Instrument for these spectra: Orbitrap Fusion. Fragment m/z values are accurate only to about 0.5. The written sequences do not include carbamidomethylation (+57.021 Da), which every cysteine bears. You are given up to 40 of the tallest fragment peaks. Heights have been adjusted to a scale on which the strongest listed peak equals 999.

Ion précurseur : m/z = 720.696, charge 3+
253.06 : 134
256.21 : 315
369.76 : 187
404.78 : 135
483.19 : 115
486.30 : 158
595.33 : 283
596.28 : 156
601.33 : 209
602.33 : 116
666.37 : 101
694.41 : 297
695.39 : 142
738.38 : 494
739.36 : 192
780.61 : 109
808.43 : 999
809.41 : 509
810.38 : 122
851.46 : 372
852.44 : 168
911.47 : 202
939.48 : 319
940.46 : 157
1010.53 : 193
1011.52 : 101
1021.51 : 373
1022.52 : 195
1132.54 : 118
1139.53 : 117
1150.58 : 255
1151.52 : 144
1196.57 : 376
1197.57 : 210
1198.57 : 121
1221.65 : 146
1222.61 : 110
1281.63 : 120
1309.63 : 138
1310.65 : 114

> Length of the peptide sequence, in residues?
Residues: 19.

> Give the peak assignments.
256.21 y2+ +TK[Label:13C(6)15N(2)]; 486.30 y4+ +TE; 601.33 y5+ +D; 738.38 y6+ +H; 369.76 y6++; 851.46 y7+ +I; 1021.51 y9+ +GI; 1150.58 y10+ +E; 1221.65 y11+ +A; 595.33 b5+; 694.41 b6+ +V; 808.43 b7+ +N; 404.78 b7++; 939.48 b8+ +M; 1010.53 b9+ +A; 1139.53 b10+ +E; 1196.57 b11+ +G; 1309.63 b12+ +I; 780.61 b14++ +IH; 666.37 a6+; 911.47 a8+; 695.39 b6+ M+1; 739.36 y6+ M+1; 809.41 b7+ M+1; 852.44 y7+ M+1; 940.46 b8+ M+1; 1011.52 b9+ M+1; 1022.52 y9+ M+1; 1151.52 y10+ M+1; 1197.57 b11+ M+1; 1222.61 y11+ M+1; 1310.65 b12+ M+1

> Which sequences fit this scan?
ER[Label:13C(6)15N(4)]VEAVNMAEGIIHDTETK[Label:13C(6)15N(2)] [98%]